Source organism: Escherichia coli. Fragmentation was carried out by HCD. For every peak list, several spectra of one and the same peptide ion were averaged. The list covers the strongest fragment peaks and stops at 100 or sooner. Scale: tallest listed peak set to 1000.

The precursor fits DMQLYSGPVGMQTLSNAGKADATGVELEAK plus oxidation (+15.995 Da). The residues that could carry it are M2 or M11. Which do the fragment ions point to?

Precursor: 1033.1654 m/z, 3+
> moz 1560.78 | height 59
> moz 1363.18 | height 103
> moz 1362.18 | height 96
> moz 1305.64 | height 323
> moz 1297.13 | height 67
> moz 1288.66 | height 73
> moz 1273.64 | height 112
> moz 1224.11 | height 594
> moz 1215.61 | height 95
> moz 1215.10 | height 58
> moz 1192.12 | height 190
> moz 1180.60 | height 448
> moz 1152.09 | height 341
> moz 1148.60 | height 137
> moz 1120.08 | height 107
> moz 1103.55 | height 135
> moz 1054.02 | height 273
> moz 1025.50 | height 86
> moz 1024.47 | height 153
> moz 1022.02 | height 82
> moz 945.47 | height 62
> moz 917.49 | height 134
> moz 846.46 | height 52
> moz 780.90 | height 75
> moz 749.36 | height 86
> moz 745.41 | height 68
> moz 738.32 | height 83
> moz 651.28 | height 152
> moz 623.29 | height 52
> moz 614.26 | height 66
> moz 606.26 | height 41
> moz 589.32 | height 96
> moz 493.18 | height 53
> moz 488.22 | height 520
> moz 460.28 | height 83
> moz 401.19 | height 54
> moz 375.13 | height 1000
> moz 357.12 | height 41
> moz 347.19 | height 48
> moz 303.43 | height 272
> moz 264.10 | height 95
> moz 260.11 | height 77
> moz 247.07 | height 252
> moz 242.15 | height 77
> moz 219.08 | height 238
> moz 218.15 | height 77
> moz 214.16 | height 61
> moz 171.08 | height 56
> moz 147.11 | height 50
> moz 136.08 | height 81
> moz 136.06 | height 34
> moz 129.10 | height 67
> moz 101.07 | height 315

The site of modification is M11; the peptide is DMQLYSGPVGM[Oxidation]QTLSNAGKADATGVELEAK. The fragment evidence, b(3) at 375.13, b(4) at 488.22 and y(25) 2+ at 1224.11, agrees with M11 but not with M2.

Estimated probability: 99%
Explained peaks:
101.07 → Imm-Q
129.10 → y(1)-H2O
136.08 → Imm-Y
147.11 → y(1)
214.16 → internal QL-CO
218.15 → y(2)
219.08 → a(2)
242.15 → internal QL
247.07 → b(2)
260.11 → internal MQ
347.19 → y(3)
357.12 → b(3)-H2O
375.13 → b(3)
401.19 → internal PVGM[Oxidation]
460.28 → y(4)
488.22 → b(4)
589.32 → y(5)
623.29 → a(5)
651.28 → b(5)
738.32 → b(6)
745.41 → y(7)
780.90 → y(16) 2+
846.46 → y(8)
917.49 → y(9)
1022.02 → y(21)-CH4SO 2+
1024.47 → b(20)-H2O 2+
1025.50 → y(20) 2+
1054.02 → y(21) 2+
1103.55 → y(11)
1120.08 → y(23)-CH4SO 2+
1148.60 → y(24)-CH4SO 2+
1152.09 → y(23) 2+
1180.60 → y(24) 2+
1192.12 → y(25)-CH4SO 2+
1215.10 → y(25)-H2O 2+
1215.61 → y(25)-NH3 2+
1224.11 → y(25) 2+
1273.64 → y(26)-CH4SO 2+
1288.66 → y(13)
1297.13 → y(26)-NH3 2+
1305.64 → y(26) 2+
1362.18 → y(27) 2+
1560.78 → y(16)